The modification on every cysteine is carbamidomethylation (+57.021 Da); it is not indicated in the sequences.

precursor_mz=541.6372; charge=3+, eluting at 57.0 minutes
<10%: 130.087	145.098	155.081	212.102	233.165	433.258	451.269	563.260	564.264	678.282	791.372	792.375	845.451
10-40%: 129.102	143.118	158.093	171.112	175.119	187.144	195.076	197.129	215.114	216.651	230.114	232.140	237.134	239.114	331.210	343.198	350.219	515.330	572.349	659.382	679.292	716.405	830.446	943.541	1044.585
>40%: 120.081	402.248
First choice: TQLVHTLNGSGLAVGR, 0.99
Modified residues: none
Calculated mass: 1621.8900 Da
Precursor mass error: -0.1 ppm
Matched intensity: 60%
Cleavages seen: 13 of 15
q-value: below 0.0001
Source protein: Serine--tRNA ligase (serS, B4EV93)
Location: 381-396
Precursor neutral mass: 1621.890 Da
Residues whose order the peaks leave open: T1-Q2, V4-H5
Annotation: 143.118 = internal GL-CO; 158.093 = y1-NH3; 171.112 = internal GL; 175.119 = y1; 212.102 = b2-H2O; 215.114 = y2-NH3; 230.114 = b2; 232.140 = y2; 237.134 = internal VH; 239.114 = internal HT; 331.210 = y3; 343.198 = b3; 350.219 = internal LVH; 402.248 = y4; 451.269 = internal LVHT; 515.330 = y5; 572.349 = y6; 659.382 = y7; 716.405 = y8; 830.446 = y9; 943.541 = y10; 1044.585 = y11

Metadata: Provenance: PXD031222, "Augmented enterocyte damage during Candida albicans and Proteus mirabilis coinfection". The study covers Candida albicans and Proteus mirabilis HI4320. Experimental condition: strain: HI4320; medium: KBM cell culture medium; treatment: none (unconditioned medium); time: 5 h. Peptides were generated by digestion with trypsin. Spectrometer: Q Exactive HF.